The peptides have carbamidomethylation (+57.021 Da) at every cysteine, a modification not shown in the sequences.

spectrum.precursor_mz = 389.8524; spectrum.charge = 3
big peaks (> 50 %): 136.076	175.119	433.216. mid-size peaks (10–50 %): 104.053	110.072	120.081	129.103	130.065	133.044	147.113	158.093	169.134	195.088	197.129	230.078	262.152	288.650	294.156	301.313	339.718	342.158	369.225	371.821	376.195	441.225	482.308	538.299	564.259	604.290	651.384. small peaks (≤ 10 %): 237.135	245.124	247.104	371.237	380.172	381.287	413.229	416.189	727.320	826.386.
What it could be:
* FGHVYMGNSR (0.99)
Mods: none
Chemical formula: C51H74N16O14S
Intensity explained: 63%
Bonds covered: 7 of 9
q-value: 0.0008
From protein: Cartilage intermediate layer protein 1 (CILP, O75339)
Position in protein: 507-516
Protein's organism: Homo sapiens
Peak annotations: 104.053: imm. M; 110.072: imm. H; 120.081: imm. F; 136.076: imm. Y; 158.093: y(1)-NH3; 175.119: y(1); 195.088: internal GH; 237.135: internal HV; 245.124: y(2)-NH3; 262.152: y(2); 294.156: internal GHV; 342.158: b(3); 376.195: y(3); 413.229: a(4); 416.189: y(4)-NH3; 433.216: y(4); 441.225: b(4); 564.259: y(5); 604.290: b(5); 727.320: y(6); 826.386: y(7)

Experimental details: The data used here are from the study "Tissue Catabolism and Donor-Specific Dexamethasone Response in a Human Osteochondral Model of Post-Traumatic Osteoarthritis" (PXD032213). Organism(s): Homo sapiens. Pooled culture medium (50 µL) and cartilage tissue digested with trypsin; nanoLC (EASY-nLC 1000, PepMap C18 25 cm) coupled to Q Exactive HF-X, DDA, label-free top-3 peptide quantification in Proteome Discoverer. Experimental condition: material: articular cartilage; clinical group: normal (Collins grade 0-1); treatment: no treatment; time: 21 days culture; medium: low-glucose phenol red-free DMEM. Enzyme used for proteolysis: trypsin. Spectra from Q Exactive HF-X, fragmentation method HCD.